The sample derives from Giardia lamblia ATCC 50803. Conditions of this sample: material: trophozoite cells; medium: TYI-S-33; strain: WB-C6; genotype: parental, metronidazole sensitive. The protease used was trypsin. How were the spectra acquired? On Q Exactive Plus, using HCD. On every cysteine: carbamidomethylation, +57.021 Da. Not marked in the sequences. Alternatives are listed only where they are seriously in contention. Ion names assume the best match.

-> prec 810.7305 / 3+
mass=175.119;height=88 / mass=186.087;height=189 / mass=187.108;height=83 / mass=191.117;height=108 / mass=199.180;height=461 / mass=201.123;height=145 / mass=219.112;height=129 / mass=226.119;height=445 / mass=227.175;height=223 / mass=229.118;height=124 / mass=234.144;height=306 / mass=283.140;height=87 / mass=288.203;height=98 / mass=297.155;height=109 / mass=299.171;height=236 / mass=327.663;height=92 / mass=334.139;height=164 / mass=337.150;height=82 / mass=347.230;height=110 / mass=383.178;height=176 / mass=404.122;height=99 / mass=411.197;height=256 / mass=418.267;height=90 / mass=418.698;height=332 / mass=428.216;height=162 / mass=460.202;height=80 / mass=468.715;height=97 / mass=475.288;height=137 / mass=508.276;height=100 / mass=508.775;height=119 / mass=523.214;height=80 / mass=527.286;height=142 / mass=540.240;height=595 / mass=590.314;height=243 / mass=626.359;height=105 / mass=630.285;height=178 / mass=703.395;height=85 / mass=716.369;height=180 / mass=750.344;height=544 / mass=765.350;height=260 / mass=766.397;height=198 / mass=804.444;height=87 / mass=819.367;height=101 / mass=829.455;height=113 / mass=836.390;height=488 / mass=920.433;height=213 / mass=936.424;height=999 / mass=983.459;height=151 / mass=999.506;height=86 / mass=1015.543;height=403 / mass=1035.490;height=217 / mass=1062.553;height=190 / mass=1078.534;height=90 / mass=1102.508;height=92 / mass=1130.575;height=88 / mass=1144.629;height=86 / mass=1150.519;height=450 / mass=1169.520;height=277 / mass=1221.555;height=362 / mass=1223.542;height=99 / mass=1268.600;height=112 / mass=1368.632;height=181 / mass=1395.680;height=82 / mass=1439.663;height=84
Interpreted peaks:
m/z 936.42: y(7)
m/z 540.24: internal-PQGQE
m/z 750.34: y(6)
m/z 199.18: a(2)
m/z 1150.52: y(9)
m/z 226.12: internal-PQ
m/z 1221.56: y(10)
m/z 234.14: y(2)
m/z 411.20: internal-PQGQ
m/z 590.31: y(5)
m/z 227.18: b(2)
m/z 1035.49: y(8)
m/z 1062.55: b(10)
m/z 186.09: internal-QG
m/z 1368.63: y(11)
m/z 630.29: internal-PQAFAD
m/z 334.14: internal-FAD
m/z 201.12: internal-IS
m/z 475.29: y(4)
m/z 219.11: internal-AF
m/z 347.23: y(3)
m/z 297.16: internal-PQA
m/z 191.12: internal-AF-CO
m/z 404.12: internal-CDQ
m/z 468.72: y(7) 2+
m/z 1102.51: y(19) 2+
m/z 283.14: internal-PQG
m/z 1439.66: y(12)
m/z 1395.68: b(13)
m/z 460.20: y(7)-NH3 2+
Leading candidate: IIPQGQEPQAFADVWCDQISK, 99%
Modifications: only the fixed ones
Monoisotopic mass: 2429.1685 Da
Mass error: +0.5 ppm
Intensity explained: 58%
Bond coverage: 12 of 20
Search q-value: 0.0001
Taxon: Giardia intestinalis
Order not fixed by the main ion series: P3-Q9, S20-K21